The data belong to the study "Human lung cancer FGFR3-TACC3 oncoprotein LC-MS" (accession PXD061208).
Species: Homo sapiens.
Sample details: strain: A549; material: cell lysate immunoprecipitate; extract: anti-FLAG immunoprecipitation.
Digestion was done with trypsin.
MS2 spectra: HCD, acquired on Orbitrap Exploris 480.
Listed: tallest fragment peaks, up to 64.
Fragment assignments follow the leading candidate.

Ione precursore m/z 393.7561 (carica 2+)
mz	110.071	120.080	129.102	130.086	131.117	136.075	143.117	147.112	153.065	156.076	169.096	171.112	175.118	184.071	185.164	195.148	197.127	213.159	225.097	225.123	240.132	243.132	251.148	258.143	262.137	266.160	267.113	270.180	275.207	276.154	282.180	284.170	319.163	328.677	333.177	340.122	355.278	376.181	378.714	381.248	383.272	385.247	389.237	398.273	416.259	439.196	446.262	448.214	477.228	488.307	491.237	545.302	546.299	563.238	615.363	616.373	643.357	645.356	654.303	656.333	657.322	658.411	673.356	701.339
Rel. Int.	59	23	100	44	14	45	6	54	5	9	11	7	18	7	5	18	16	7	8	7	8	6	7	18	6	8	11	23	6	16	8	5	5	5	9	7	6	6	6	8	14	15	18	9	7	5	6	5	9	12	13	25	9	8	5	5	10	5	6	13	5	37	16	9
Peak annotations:
ion	m/z
y1	147.112
y2	276.154
y3	389.237
y4	488.307
y6	658.411
b4	398.273
y1-H2O	129.102
y1-NH3	130.086
y2-H2O	258.143
b2-NH3	169.096
b3-NH3	282.180
b4-NH3	381.248
precursor-NH3++	385.247
internal-GIV	270.180
Peptide matches:
* KGIVLEK, probability 99%
Elemental formula: C36H67N9O10
Precursor error: -4.4 ppm
Share of listed intensity explained: 41%
Protein's organism: Homo sapiens